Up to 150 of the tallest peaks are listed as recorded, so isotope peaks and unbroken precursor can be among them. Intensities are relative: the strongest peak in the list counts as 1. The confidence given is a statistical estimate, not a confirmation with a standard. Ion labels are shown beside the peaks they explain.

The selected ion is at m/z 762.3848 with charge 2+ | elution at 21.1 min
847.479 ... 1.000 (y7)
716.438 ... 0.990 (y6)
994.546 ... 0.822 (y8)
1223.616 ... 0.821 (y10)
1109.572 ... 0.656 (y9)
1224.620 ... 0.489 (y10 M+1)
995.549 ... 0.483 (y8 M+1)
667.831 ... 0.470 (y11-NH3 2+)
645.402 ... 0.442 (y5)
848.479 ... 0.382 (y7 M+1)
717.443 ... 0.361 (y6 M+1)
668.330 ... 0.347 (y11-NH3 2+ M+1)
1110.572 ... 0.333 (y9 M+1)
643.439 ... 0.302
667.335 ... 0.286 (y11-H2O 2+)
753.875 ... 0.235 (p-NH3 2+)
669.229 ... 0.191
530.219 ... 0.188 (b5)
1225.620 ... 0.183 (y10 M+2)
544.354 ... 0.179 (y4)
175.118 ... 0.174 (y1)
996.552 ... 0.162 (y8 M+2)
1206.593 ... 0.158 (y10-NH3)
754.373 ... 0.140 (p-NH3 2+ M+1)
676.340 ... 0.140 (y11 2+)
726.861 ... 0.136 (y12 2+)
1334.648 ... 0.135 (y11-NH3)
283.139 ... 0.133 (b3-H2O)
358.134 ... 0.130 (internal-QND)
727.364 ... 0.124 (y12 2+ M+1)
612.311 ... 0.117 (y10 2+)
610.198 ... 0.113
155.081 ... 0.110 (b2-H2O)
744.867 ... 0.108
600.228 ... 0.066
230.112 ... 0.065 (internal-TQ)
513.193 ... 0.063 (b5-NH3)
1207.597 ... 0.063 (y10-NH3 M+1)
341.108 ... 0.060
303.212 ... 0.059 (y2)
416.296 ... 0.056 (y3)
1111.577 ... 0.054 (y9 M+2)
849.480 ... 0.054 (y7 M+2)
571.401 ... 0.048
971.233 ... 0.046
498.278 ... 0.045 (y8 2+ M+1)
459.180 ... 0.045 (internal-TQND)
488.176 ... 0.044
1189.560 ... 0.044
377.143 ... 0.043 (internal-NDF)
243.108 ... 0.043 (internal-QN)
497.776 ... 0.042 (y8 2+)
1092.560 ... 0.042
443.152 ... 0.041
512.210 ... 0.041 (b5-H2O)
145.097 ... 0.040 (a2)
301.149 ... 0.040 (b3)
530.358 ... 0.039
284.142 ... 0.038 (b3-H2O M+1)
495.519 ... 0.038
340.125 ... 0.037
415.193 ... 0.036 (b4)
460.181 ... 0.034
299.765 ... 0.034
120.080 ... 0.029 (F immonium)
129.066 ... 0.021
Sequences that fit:
- ATQNDFMATQLKR (99%)
Mods: none
Chemical formula: C64H106N20O21S
Error: -0.8 ppm
Bonds covered: 12 of 12
Protein: Ribosomal protein L3 (SS50377_14282, V6LM36)
Taxon: Spironucleus salmonicida
Precursor neutral mass: 1522.755 Da
Order not shown by the fragments: none

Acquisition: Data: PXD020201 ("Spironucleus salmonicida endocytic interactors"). Material from Spironucleus salmonicida was analysed. The sample: extract: native anti-HA co-immunoprecipitation eluate. Protease used: trypsin. These spectra were measured on Orbitrap Fusion Lumos.